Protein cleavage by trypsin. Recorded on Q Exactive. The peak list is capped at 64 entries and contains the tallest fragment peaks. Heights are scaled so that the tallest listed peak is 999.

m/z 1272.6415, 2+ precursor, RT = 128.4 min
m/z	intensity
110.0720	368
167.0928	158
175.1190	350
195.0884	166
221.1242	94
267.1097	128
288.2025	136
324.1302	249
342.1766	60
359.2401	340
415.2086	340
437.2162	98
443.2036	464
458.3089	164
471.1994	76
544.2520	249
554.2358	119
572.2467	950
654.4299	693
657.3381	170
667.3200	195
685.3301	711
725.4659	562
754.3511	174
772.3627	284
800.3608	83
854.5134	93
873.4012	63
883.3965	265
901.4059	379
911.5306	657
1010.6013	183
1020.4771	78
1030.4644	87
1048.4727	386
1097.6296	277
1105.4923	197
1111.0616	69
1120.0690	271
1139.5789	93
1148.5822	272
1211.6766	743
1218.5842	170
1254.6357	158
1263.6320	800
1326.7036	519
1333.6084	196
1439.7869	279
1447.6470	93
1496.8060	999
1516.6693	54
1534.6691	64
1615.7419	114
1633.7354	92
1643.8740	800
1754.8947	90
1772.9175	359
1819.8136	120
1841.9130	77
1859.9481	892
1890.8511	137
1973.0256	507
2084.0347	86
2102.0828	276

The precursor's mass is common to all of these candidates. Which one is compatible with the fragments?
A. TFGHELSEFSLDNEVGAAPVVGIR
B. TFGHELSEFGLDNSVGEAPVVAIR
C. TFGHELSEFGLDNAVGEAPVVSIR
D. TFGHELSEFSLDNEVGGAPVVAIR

The answer is TFGHELSEFGLDNSVGEAPVVAIR, option B.

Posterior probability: 0.99
Peak identities: {"y(1)+": 175.1190, "y(2)+": 288.2025, "y(3)+": 359.2401, "y(4)+": 458.3089, "y(6)+": 654.4299, "y(7)+": 725.4659, "y(8)+": 854.5134, "y(9)+": 911.5306, "y(10)+": 1010.6013, "y(11)+": 1097.6296, "y(12)+": 1211.6766, "y(13)+": 1326.7036, "y(14)+": 1439.7869, "y(15)+": 1496.8060, "y(16)+": 1643.8740, "y(17)+": 1772.9175, "y(18)+": 1859.9481, "y(19)+": 1973.0256, "y(20)+": 2102.0828, "y(21)++": 1120.0690, "y(22)++": 1148.5822, "b(4)+": 443.2036, "b(5)+": 572.2467, "b(6)+": 685.3301, "b(7)+": 772.3627, "b(8)+": 901.4059, "b(9)+": 1048.4727, "b(10)+": 1105.4923, "b(11)+": 1218.5842, "b(12)+": 1333.6084, "b(13)+": 1447.6470, "b(14)+": 1534.6691, "b(15)+": 1633.7354, "b(17)+": 1819.8136, "b(18)+": 1890.8511, "y(17)-H2O+": 1754.8947, "y(21)-H2O++": 1111.0616, "y(22)-H2O++": 1139.5789, "b(5)-H2O+": 554.2358, "b(6)-H2O+": 667.3200, "b(7)-H2O+": 754.3511, "b(8)-H2O+": 883.3965, "b(9)-H2O+": 1030.4644, "b(14)-H2O+": 1516.6693, "b(15)-H2O+": 1615.7419, "a(4)+": 415.2086, "a(5)+": 544.2520, "a(6)+": 657.3381, "a(9)+": 1020.4771, "parent-H2O++": 1263.6320, "int GH-CO": 167.0928, "int GH": 195.0884, "int HE": 267.1097, "int GHE": 324.1302, "int GHEL": 437.2162, "int FGHE": 471.1994, "immonium H": 110.0720}